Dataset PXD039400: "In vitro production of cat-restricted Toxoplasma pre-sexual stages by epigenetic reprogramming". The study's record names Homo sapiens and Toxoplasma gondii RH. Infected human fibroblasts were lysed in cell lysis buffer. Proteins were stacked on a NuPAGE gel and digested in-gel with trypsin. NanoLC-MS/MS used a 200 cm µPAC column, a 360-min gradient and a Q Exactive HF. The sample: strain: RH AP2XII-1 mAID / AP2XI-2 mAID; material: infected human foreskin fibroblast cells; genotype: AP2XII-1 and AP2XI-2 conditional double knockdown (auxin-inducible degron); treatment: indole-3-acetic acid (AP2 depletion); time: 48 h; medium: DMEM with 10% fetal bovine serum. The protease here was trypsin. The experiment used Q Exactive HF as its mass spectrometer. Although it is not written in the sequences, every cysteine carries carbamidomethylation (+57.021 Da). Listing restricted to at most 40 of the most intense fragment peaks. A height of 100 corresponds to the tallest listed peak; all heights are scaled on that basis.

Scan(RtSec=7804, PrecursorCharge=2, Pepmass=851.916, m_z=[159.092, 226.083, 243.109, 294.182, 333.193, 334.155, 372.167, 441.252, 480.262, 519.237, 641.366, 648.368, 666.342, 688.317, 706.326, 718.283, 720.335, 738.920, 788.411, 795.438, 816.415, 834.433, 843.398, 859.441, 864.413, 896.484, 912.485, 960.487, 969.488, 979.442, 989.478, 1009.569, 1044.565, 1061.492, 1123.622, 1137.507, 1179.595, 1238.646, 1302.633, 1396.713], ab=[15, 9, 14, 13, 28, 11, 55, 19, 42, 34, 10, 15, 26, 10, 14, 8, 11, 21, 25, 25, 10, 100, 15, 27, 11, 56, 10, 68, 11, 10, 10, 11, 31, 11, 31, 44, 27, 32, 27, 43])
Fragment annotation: 294.182 -> y2, 441.252 -> y3, 641.366 -> y5, 788.411 -> y6, 859.441 -> y7, 960.487 -> y8, 1302.633 -> y11, 243.109 -> b2, 795.438 -> y7-CH4SO, 896.484 -> y8-CH4SO, 1009.569 -> y9-CH4SO, 1123.622 -> y10-CH4SO, 1238.646 -> y11-CH4SO, 1396.713 -> y13-CH4SO, 226.083 -> b2-NH3, 843.398 -> parent-NH3 2+
Candidate: NQSADNITAM(ox)TVFFK
Certainty: 0.90
PTMs: oxidation on M10 | Theoretical neutral mass: 1701.8032 Da | Bonds covered: 8 of 14 | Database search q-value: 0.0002 | Source protein: Serine-threonine phosophatase 2C (BN1205_023920, A0A0F7UXX2) | Protein's organism: Toxoplasma gondii | Measured neutral mass: 1701.817 Da